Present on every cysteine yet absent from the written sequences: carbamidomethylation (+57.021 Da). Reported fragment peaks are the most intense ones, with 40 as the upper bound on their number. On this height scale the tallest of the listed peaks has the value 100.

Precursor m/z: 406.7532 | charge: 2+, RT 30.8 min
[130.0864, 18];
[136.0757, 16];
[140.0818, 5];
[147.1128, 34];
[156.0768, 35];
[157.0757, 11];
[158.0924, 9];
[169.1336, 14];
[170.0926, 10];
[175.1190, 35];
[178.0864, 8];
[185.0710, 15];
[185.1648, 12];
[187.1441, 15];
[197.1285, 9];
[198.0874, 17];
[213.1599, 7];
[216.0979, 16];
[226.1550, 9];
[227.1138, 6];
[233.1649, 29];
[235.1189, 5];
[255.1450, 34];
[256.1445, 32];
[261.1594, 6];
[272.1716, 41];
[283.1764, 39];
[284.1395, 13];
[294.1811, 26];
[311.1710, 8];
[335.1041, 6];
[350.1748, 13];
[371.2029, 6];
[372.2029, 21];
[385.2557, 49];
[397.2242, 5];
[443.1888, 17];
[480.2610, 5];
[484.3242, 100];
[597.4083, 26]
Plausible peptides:
- GGTLVIPR, 0.99
Formula: C36H65N11O10 | Precursor error: +0.3 ppm | Share of listed intensity explained: 45% | From protein: C-type lectin domain family 3 member A (CLEC3A, F7CAX0) | Species: Equus caballus | Order taken from the database: G1-T3
Marked peaks: {"y4": 484.3242, "y3": 385.2557, "y2": 272.1716, "y1": 175.1190, "y2-NH3": 255.1450, "y5": 597.4083, "b3-H2O": 198.0874, "b3": 216.0979, "int. LV-CO": 185.1648, "y1-NH3": 158.0924, "b4-H2O": 311.1710, "int. LV": 213.1599}

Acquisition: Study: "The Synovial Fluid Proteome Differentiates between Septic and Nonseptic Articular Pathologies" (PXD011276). Sampled organism(s): Equus caballus. Conditions of this sample: material: synovial fluid; health: osteochondrosis; extract: ProteoMiner low-abundance protein enrichment, on-bead tryptic digest. The digesting enzyme was trypsin. The mass spectrometer was Q Exactive.